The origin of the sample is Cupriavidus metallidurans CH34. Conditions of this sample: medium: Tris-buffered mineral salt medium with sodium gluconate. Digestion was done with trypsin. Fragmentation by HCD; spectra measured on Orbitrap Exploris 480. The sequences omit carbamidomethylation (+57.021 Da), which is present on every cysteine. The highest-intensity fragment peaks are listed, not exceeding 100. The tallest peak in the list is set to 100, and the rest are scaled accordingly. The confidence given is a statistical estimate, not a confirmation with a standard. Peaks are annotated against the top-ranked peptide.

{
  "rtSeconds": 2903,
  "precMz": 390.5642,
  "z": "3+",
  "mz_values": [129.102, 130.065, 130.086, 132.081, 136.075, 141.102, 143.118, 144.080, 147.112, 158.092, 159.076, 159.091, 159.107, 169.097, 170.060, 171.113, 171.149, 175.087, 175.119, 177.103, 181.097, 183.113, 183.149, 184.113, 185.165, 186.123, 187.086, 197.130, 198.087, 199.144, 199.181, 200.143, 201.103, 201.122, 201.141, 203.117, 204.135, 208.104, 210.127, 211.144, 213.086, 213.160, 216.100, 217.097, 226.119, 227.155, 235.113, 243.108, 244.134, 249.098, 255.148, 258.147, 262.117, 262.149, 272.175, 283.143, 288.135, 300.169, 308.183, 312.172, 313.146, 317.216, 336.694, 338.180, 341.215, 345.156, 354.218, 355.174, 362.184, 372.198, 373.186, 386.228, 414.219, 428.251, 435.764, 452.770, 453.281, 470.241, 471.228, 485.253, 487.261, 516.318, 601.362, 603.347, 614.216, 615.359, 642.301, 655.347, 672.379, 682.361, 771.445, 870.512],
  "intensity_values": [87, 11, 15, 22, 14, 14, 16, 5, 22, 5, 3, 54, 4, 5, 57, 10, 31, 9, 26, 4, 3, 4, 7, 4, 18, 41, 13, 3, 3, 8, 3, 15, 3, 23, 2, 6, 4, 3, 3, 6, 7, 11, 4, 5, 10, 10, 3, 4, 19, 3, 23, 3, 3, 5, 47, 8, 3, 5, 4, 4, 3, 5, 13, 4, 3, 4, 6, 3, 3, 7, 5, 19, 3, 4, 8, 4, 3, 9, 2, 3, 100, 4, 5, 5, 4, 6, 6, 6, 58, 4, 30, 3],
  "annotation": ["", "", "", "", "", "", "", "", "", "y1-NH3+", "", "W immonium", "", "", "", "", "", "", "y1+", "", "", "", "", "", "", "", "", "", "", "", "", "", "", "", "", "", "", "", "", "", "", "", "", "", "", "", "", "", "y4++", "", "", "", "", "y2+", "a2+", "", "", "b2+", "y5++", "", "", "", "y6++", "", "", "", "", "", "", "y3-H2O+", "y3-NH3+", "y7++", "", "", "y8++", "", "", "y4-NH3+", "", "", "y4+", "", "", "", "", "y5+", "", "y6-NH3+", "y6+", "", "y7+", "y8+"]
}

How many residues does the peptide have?
Residue count: 10.

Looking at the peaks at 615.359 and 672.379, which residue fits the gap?
Observed difference: 57.020. Matching residue: glycine (G). Residue mass: 57.021.

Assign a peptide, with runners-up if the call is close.
1. WIVVGKPQSR | almost certain, 99%

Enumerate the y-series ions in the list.
y1, y2, y4, y5, y6, y7 and y8.

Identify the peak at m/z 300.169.
The signal at m/z 300.169 is annotated b2+: the first 2 residues (WI), charge 1+.

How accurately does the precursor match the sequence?
The calculated value is m/z 390.5645, and the resulting error is -0.8 ppm.

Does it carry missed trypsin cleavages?
No missed sites.